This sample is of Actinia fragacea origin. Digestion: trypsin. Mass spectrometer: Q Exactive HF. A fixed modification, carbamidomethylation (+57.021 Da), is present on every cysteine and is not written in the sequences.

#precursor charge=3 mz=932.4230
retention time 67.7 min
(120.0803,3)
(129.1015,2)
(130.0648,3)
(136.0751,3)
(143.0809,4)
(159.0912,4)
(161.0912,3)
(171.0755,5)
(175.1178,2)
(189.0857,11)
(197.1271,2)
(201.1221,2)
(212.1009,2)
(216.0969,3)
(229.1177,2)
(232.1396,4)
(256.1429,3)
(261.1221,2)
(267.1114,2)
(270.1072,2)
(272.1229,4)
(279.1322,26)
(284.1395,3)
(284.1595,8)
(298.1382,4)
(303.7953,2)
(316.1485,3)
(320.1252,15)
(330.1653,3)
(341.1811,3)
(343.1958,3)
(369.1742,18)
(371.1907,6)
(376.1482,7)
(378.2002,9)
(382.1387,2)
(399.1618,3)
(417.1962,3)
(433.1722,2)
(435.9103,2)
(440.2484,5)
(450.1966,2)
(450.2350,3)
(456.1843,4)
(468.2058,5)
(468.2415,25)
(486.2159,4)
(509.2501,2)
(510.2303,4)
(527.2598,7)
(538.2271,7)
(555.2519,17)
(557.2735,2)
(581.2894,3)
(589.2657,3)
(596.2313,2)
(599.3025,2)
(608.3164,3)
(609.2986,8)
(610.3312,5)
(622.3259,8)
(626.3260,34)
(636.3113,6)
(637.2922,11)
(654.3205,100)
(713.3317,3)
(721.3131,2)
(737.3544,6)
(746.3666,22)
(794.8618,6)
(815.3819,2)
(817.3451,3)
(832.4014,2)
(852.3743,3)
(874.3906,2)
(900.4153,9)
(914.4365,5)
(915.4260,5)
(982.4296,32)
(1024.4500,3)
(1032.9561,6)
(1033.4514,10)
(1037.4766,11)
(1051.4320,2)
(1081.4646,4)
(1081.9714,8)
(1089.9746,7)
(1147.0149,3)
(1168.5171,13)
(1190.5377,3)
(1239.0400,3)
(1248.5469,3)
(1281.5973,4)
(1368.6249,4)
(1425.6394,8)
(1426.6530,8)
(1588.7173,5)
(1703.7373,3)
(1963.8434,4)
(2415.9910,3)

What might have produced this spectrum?
  STIDSLNTPYDYGSIMHYDATAFGR, probability 99%

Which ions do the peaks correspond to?
982.4296 y17 2+, 1168.5171 y10, 1037.4766 y9, 189.0857 b2, 1033.4514 y18 2+ isotope, 900.4153 y8, 1426.6530 y13 isotope, 622.3259 y6, 1425.6394 y13, 284.1595 b3-H2O, 1081.9714 y19-NH3 2+ isotope, 376.1482 int PYD, 1089.9746 y19 2+, 794.8618 y14 2+, 737.3544 y7, 1032.9561 y18 2+, 171.0755 b2-H2O, 1588.7173 y14, 298.1382 int IDS-H2O, 1081.4646 y19-NH3 2+, 1963.8434 y17, 510.2303 y9-H2O 2+, 1281.5973 y11, 486.2159 b5-H2O, 1368.6249 y12, 232.1396 y2, 1239.0400 y22-NH3 2+, 852.3743 y15 2+, 136.0751 immonium Y, 120.0803 immonium F, 1024.4500 y18-NH3 2+, 1703.7373 y15, 316.1485 int IDS, 713.3317 y13 2+, 330.1653 int TID, 417.1962 b4, 161.0912 a2, 175.1178 y1, 599.3025 b6-H2O, 832.4014 b8, 815.3819 b8-NH3, 596.2313 int PYDYG

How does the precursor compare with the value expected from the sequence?
-2.6 ppm, based on a calculated m/z of 932.4254.